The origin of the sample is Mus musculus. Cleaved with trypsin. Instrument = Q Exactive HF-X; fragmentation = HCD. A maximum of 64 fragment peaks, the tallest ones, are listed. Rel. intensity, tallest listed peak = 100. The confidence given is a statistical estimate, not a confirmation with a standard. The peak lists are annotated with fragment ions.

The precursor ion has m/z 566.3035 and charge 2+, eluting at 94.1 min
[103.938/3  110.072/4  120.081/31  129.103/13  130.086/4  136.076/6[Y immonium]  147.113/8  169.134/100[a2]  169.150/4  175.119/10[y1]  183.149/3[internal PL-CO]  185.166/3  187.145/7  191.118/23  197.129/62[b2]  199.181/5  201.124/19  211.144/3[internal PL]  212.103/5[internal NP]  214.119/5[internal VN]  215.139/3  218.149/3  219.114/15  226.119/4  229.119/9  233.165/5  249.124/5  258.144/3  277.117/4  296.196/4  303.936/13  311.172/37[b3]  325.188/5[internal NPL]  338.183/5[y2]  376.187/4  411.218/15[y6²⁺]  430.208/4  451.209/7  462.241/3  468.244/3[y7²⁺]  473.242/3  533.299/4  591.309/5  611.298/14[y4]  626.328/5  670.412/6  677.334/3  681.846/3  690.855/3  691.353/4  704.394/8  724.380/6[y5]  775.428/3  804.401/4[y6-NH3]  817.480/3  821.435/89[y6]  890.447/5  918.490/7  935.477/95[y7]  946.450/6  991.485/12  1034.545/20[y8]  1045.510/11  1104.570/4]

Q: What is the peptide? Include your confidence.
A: PVNPLC(+57.02)IYR (prob. 99%)